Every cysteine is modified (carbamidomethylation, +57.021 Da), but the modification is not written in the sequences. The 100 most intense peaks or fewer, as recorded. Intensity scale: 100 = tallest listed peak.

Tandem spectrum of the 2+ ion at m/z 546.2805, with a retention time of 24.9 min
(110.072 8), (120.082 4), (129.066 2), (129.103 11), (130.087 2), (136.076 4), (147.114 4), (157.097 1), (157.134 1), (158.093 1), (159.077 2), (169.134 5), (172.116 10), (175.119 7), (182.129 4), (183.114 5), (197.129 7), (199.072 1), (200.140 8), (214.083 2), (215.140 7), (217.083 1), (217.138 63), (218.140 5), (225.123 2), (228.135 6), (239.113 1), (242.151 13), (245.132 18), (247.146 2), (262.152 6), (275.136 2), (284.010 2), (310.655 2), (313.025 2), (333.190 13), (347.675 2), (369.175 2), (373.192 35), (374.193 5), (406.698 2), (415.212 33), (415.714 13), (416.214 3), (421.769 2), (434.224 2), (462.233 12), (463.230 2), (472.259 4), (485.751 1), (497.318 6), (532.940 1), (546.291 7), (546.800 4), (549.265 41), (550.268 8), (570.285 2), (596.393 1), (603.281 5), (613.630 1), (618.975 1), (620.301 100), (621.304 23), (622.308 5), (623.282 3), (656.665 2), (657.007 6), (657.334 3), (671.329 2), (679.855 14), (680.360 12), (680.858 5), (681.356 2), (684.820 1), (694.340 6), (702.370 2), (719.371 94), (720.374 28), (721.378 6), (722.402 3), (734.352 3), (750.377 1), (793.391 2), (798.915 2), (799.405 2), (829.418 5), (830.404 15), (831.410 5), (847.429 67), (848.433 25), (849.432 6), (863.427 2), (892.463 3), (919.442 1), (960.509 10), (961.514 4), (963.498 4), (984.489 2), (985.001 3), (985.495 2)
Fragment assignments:
158.093 → y(1)-17
159.077 → int. AS
175.119 → y(1)
199.072 → int. SQ[+0.9840]-18
200.140 → int. QV-28
217.083 → int. SQ[+0.9840]
217.138 → a(2)
218.140 → a(2) 13C
228.135 → int. QV
242.151 → int. LQ
245.132 → b(2)
262.152 → y(2)
275.136 → y(5)^2+
310.655 → y(6)^2+
333.190 → y(3)
373.192 → b(3)
374.193 → b(3) 13C
415.212 → y(8)-18^2+
415.714 → y(8)-18^2+ 13C
416.214 → y(8)-18^2+ 13C2
462.233 → y(4)
472.259 → b(4)
549.265 → y(5)
550.268 → y(5) 13C
603.281 → y(6)-17
620.301 → y(6)
621.304 → y(6) 13C
622.308 → y(6) 13C2
719.371 → y(7)
720.374 → y(7) 13C
721.378 → y(7) 13C2
829.418 → y(8)-18
830.404 → b(8)
831.410 → b(8) 13C
847.429 → y(8)
848.433 → y(8) 13C
849.432 → y(8) 13C2
960.509 → y(9)
961.514 → y(9) 13C
Top candidate: MLQVASQ[+0.9840]ASR
Certainty: 99%
Other candidates: none
Chemical formula: C44H78N14O16S; Monoisotopic mass: 1090.5441 Da; Error: +2.2 ppm; Bond coverage: 9 of 9; Protein match: WW domain-binding protein 2 (WBP2, Q969T9); Neutral mass: 1090.546 Da

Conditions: The analysed material came from Homo sapiens. The enzyme used for digestion was trypsin. Fragment ions were generated by HCD.